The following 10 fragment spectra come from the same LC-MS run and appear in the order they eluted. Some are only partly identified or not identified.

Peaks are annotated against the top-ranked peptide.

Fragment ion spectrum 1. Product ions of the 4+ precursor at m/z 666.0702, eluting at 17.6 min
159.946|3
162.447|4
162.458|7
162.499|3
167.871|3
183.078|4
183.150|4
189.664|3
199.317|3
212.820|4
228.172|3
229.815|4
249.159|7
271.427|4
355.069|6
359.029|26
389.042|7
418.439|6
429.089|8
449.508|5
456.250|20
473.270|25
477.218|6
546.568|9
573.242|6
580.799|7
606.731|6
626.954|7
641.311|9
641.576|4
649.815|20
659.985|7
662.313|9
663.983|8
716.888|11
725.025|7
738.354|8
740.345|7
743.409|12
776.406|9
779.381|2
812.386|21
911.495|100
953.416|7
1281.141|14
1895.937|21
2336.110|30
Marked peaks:
y5 473.270
y8 +AAQ 743.409
y10 +PA 911.495
y10²⁺ 456.250
b2 +KV 228.172
b18³⁺ 663.983
y23-H3PO4 2336.110
p-H3PO4⁴⁺ 641.576
Candidate sequences:
1) KVYIAS[Phospho]PHSS[Phospho]PAHSKPAAAQPTGAK	0.25
2) KVYIASPHS[Phospho]S[Phospho]PAHSKPAAAQPTGAK	0.10
3) KVYIAS[Phospho]PHS[Phospho]SPAHSKPAAAQPTGAK	0.05
4) another sequence or form	0.60

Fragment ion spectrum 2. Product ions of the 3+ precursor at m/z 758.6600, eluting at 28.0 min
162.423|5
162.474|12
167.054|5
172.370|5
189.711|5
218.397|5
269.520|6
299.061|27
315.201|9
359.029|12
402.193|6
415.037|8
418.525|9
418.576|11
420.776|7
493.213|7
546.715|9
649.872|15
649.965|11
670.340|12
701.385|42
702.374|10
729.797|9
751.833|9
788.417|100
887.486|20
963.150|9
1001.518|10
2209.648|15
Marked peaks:
y3 +PAK 315.201
y7 701.385
y8 +S 788.417
y9 +V 887.486
Candidate sequences:
1) GEGS[Phospho]PTKGS[Phospho]PTNNVSPTSTPAK	0.45
2) GEGSPT[Phospho]KGS[Phospho]PTNNVSPTSTPAK	0.05
3) another sequence or form	0.50

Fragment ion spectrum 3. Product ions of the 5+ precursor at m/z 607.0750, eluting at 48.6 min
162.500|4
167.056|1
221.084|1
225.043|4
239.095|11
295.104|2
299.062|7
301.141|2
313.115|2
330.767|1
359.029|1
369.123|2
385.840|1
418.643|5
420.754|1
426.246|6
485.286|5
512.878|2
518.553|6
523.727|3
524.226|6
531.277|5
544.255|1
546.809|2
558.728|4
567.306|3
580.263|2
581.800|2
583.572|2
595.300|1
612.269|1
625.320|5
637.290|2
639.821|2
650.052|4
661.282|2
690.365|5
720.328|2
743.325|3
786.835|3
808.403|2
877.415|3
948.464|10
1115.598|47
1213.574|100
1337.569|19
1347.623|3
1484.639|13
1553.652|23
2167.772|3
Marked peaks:
y4 485.286
y9²⁺ 523.727
y10²⁺ +I 580.263
y12 +ST 1347.623
b6 720.328
b10²⁺ 612.269
b11 +N 1337.569
b12 +F 1484.639
y9-H3PO4 948.464
y10-H3PO4²⁺ 531.277
y11-H3PO4²⁺ 581.800
y12-H3PO4²⁺ 625.320
b13-H2O 1553.652
Candidate sequences:
1) YRPSSEHHNDNFSLSTIAEGS[Phospho]HPNVR	0.90

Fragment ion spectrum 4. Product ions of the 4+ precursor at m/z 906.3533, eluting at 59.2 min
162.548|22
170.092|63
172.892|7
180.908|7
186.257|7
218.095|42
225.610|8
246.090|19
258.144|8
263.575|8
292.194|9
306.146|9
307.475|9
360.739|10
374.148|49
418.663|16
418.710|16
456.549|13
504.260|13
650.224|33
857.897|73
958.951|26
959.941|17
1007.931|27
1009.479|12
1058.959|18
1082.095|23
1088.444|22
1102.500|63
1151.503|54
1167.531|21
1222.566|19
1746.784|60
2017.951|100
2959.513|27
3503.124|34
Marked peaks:
y4 504.260
y16²⁺ 1007.931
y19²⁺ +GET 1151.503
b2 +NM 246.090
b3 +Q 374.148
y2-H2O 258.144
y14-H3PO4 1746.784
y16-H3PO4²⁺ 958.951
y17-H3PO4 2017.951
y17-H3PO4²⁺ 1009.479
y19-H3PO4²⁺ 1102.500
a2 218.095
Candidate sequences:
1) NMQGGDDDDDEEGETGLT[Phospho]EEEKEEEEKEVEK	0.60
2) another sequence or form	0.40

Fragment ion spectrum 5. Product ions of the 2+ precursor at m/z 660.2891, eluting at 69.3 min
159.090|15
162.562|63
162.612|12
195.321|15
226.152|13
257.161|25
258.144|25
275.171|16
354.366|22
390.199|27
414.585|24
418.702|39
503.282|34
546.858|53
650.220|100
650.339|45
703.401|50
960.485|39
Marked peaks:
y2 +QK 275.171
y3 +D 390.199
y4 +I 503.282
y6 +TV 703.401
y2-H2O 257.161
y2-NH3 258.144
y9-H3PO4 960.485
Candidate sequences:
1) FNS[Phospho]GMTVIDQK	0.99

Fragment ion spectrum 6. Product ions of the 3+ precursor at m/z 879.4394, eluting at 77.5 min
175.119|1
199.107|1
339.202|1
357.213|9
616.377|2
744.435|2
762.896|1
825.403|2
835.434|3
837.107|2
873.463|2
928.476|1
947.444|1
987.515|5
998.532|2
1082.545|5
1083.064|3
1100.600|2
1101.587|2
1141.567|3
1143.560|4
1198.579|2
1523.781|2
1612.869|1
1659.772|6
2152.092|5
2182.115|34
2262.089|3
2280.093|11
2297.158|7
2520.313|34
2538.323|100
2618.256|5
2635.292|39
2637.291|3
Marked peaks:
y1 +R 175.119
y6 616.377
y7 +Q 744.435
y9 +NE 987.515
y10 +L 1100.600
y14 1612.869
y20 2280.093
b3 +KLD 357.213
b14²⁺ 825.403
y17-H3PO4²⁺ 928.476
y20-H3PO4 2182.115
y20-H2O 2262.089
y21-H3PO4 2297.158
b3-H2O 339.202
b10-H3PO4 1082.545
Candidate sequences:
1) KLDPTQS[Phospho]SSRENLLNEQGSIALR	0.35
2) KLDPTQSS[Phospho]SRENLLNEQGSIALR	0.30
3) KLDPTQSSS[Phospho]RENLLNEQGSIALR	0.30

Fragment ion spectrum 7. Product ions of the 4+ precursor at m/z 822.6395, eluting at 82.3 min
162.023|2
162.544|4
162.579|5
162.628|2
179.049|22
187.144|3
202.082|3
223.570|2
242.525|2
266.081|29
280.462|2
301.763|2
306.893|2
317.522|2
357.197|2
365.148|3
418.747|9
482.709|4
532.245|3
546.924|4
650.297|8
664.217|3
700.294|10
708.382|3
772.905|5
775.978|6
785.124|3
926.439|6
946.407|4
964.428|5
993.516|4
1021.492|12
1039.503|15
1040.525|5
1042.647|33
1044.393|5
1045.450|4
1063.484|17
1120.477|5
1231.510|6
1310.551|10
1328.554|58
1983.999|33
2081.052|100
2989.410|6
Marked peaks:
y9 1042.647
y12²⁺ +EED 708.382
y13²⁺ +E 772.905
y17 1983.999
y18 +P 2081.052
b2 +SN 202.082
b7-H3PO4 700.294
Candidate sequences:
1) SNEGRSS[Phospho]PPQSPPNEVEEEDPLPPIRPPR	0.55
2) SNEGRSSPPQS[Phospho]PPNEVEEEDPLPPIRPPR	0.20
3) SNEGRS[Phospho]SPPQSPPNEVEEEDPLPPIRPPR	0.10

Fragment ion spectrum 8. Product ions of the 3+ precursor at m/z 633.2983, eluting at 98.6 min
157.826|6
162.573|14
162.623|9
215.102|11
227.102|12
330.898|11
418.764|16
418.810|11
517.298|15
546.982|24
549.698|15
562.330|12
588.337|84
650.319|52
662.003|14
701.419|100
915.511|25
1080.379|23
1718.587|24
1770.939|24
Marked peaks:
y4 517.298
y5 +A 588.337
y6 +I 701.419
y8 +DV 915.511
b10²⁺ 549.698
b10-H2O 1080.379
VD internal 215.102
Candidate sequences:
1) EGSKGES[Phospho]EVDVIAEQLK	0.45
2) EGS[Phospho]KGESEVDVIAEQLK	0.40

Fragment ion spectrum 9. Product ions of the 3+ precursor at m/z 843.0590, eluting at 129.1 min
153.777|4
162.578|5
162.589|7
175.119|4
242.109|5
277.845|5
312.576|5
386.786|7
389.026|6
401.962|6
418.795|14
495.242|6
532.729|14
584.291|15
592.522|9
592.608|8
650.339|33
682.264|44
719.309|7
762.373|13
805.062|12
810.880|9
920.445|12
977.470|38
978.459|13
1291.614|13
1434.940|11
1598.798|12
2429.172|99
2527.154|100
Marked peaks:
y1 +R 175.119
y6 762.373
y8 +SA 920.445
y9 +G 977.470
y12 +SNL 1291.614
b5 682.264
b9²⁺ 532.729
b13²⁺ 719.309
b5-H3PO4 584.291
p 2527.154
Candidate sequences:
1) RRS[Phospho]SDPLGDTASNLGSAVDELMR	0.60
2) RRSS[Phospho]DPLGDTASNLGSAVDELMR	0.30

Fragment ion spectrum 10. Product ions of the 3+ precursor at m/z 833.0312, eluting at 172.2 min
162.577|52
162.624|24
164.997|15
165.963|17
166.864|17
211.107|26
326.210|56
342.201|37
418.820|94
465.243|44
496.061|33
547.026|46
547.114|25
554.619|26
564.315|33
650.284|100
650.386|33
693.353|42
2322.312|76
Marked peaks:
y4 465.243
y5 +V 564.315
y6 +E 693.353
b3 +[Acetyl]-SVL 342.201
b2-H2O 211.107
Candidate sequences:
1) [Acetyl]-SVLSDSLGDVSSDS[Phospho]FWEVGNFK	0.25
2) [Acetyl]-SVLSDSLGDVSS[Phospho]DSFWEVGNFK	0.10
3) [Acetyl]-SVLSDSLGDVS[Phospho]SDSFWEVGNFK	0.10
4) [Acetyl]-SVLSDS[Phospho]LGDVSSDSFWEVGNFK	0.10
5) another sequence or form	0.45

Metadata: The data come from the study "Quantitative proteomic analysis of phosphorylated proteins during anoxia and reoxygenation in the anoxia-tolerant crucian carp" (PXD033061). Sample organism: Carassius carassius. Recorded for this sample: material: brain; extract: phosphopeptides (TiO2 enrichment). The peptides come from proteins digested with trypsin. Mass spectrometer used: Q Exactive.